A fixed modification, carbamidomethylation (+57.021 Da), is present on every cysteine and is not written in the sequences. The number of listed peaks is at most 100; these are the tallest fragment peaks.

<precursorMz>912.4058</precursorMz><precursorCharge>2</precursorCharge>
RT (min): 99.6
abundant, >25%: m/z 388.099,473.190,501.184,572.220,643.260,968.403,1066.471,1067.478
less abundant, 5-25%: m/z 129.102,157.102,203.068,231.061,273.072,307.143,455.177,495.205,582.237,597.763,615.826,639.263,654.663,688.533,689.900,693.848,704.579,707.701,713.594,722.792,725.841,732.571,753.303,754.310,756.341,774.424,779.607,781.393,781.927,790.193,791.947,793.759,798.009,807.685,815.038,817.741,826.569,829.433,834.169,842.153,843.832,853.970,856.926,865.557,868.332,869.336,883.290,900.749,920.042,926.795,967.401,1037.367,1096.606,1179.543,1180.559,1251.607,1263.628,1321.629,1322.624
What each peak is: {"y2": 307.143, "y4": 495.205, "y5": 582.237, "y6": 639.263, "y7": 753.303, "y8": 868.332, "y9": 967.401, "y10": 1066.471, "y11": 1179.543, "b2": 231.061, "b4": 473.190, "y1-H2O": 129.102, "b4-H2O": 455.177, "a2": 203.068, "y9 13C": 968.403}
Peptide: DDELTALVVDNGSGMCK [0.90]
Modifications: only the fixed ones
Elemental formula: C73H122N20O30S2
Calculated mass: 1822.8077 Da
Mass error: -5.8 ppm
Intensity explained: 22%
Cleavages seen: 11 of 16
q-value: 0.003
Protein: Beta-actin-like protein 2 (Actbl2, Q8BFZ3)
Termini: one end was not made by the enzyme

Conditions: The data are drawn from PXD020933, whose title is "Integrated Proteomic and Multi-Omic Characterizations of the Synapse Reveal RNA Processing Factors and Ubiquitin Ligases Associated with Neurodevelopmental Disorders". Organisms in this study: Homo sapiens and Mus musculus. Sample details: material: cortex; genotype: wild type; treatment: immunoprecipitation with anti-CUL3; time: adult; extract: immunoprecipitate. Peptides were generated by digestion with trypsin. Mass spectrometer: Q Exactive. Fragmentation method: HCD.